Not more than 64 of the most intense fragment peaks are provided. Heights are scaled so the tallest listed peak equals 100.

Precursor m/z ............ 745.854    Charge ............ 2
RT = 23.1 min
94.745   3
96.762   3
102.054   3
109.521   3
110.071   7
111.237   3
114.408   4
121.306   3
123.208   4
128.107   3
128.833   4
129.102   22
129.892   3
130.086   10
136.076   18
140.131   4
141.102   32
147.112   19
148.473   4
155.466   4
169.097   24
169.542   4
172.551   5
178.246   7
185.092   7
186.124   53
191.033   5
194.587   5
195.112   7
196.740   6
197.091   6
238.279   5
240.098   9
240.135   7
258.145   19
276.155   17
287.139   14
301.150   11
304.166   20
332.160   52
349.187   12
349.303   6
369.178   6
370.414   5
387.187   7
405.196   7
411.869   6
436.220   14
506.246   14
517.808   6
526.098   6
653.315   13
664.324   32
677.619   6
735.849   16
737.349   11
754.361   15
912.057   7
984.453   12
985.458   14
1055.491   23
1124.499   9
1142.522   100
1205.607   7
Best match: YK[Carbamidomethyl]SATETFTEEK
Assignment confidence: favoured
Observed mass: 1489.693 Da
Labelled peaks: y1 +K 147.11, y2 +E 276.16, y3 +E 405.20, y4 +T 506.25, y5 +F 653.32, y6 +T 754.36, y8 +TE 984.45, y9 +A 1055.49, y10 +S 1142.52, y11^2 +K[Carbamidomethyl] 664.32, b2 +YK[Carbamidomethyl] 349.19, b3 +S 436.22, b6 +ATE 737.35, b6^2 369.18, b8 +TF 985.46, y1-H2O 129.10, y1-NH3 130.09, y2-H2O 258.15, y3-H2O 387.19, y10-H2O 1124.50, b2-NH3 332.16, E immonium 102.05, Y immonium 136.08

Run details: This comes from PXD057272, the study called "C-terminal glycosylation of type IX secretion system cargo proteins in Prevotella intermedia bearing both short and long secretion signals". Sample source (organism): Prevotella intermedia ATCC 25611 = DSM 20706. Anaerobic culture 24 h; membrane, vesicle and culture fluid fractions; partial TFMS deglycosylation; SDS-PAGE into 12 gel segments, in-gel trypsin digestion; nanoLC-MS/MS on Orbitrap Fusion Lumos with FAIMS (-25/-45 V), HCD and targeted CID. Experimental condition: strain: ATCC 25611; medium: brain-heart infusion and tryptic soy broth with hemin, vitamin K and cysteine; time: 24 h growth. The protease here was trypsin. Analysis was carried out on Orbitrap Fusion Lumos.